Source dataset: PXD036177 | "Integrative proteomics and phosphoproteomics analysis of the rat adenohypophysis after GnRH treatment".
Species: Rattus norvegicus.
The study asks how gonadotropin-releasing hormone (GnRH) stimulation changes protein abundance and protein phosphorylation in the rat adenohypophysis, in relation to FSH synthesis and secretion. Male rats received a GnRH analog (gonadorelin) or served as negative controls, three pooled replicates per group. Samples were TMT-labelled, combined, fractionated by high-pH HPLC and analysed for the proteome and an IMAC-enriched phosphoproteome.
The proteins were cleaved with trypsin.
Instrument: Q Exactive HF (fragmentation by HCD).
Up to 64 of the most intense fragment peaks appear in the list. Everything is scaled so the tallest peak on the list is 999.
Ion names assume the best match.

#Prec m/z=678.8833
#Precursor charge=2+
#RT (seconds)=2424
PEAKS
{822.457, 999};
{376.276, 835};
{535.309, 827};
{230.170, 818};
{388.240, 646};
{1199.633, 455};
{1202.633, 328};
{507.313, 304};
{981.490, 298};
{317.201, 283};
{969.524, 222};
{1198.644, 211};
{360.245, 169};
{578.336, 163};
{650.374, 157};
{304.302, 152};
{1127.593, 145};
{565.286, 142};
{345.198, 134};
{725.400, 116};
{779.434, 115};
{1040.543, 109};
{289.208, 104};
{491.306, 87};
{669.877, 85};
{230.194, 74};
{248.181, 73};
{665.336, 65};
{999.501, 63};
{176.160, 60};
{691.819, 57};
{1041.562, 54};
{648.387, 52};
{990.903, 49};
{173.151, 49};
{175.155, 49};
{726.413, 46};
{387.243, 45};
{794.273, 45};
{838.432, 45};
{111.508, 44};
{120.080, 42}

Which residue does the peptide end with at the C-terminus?
Lysine, symbol K.

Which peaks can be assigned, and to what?
* 376.276 = y1
* 491.306 = y2
* 578.336 = y3
* 725.400 = y4
* 822.457 = y5
* 969.524 = y6
* 317.201 = b1
* 388.240 = b2
* 535.309 = b3
* 779.434 = b5
* 981.490 = b7
* 289.208 = a1
* 360.245 = a2
* 507.313 = a3
* 669.877 = precursor-H2O²⁺
* 120.080 = imm. F
* 230.170 = whole tag

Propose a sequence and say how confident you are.
* (tmt)-SAFPFSDK(tmt): 99%

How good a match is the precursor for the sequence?
Using the theoretical m/z of 678.8818, one obtains an error of +2.2 ppm.